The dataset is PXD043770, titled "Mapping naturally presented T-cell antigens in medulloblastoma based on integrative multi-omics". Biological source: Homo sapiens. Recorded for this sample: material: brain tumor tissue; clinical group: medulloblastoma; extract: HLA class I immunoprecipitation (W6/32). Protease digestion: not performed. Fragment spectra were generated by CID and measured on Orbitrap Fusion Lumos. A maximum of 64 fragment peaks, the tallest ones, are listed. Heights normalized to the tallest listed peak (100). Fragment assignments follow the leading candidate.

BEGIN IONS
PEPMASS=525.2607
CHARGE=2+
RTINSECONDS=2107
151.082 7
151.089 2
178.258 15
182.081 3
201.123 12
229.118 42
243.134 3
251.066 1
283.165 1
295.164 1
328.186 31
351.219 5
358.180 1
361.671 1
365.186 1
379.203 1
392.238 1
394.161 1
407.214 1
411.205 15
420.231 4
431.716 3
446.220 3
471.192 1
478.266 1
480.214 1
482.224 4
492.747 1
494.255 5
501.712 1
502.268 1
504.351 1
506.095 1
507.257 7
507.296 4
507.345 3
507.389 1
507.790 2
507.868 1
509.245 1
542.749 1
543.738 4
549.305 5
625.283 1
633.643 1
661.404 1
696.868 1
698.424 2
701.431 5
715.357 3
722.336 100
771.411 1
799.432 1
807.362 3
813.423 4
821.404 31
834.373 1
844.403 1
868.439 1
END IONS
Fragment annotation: 722.336 -> y6, 229.118 -> b2, 821.404 -> y7, 328.186 -> b3, 411.205 -> y7²⁺, 201.123 -> a2, 182.081 -> y1, 625.283 -> y5, 361.671 -> y6²⁺, 868.439 -> b8
Ranked matches:
1) VEVPEKEGY (99%)
Modified residues: none; Chemical formula: C47H72N10O17; Calculated mass: 1048.5077 Da; Mass error: -0.8 ppm; Cleavages seen: 4 of 8; Protein: UV-stimulated scaffold protein A (UVSSA, Q2YD98); Location: 409-417; Protein's organism: Homo sapiens; Residues whose order the peaks leave open: V1-E2, E5-G8